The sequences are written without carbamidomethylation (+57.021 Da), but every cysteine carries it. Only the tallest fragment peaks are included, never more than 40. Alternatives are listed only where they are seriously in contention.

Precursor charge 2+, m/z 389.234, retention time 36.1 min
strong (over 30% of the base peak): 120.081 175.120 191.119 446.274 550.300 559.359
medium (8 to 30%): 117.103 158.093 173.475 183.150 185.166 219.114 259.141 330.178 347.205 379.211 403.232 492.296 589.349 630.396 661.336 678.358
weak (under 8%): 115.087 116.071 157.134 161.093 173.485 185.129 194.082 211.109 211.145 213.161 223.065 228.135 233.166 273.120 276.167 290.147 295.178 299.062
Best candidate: FAIVATR
How sure: firm, 99%
Formula: C36H60N10O9; Monoisotopic mass: 776.4545 Da; Explained intensity: 67%; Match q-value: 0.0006; Protein's organism: Nitratidesulfovibrio vulgaris; Observed mass: 776.453 Da; Residues the ladder does not order: none
Peak labels:
F immonium 120.081
int(AI-28) 157.134
y1-17 158.093
y1 175.120
int(AI) 185.129
int(IV-28) 185.166
a2 191.119
int(IV) 213.161
b2 219.114
y2-17 259.141
y2 276.167
y3-17 330.178
y3 347.205
y4 446.274
y5 559.359
y6 630.396

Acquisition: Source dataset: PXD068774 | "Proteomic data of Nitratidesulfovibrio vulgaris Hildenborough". Sample: Nitratidesulfovibrio vulgaris str. Hildenborough. The sample: strain: Hildenborough DSM 644; material: whole cell pellet; treatment: no sulfamethoxazole; dose: 0 µM; medium: hydrogen, acetate, sulfate; time: day 31, late stationary phase; extract: tryptic digest of crude extract. Proteins were proteolysed with trypsin. These are HCD spectra acquired on Orbitrap Fusion.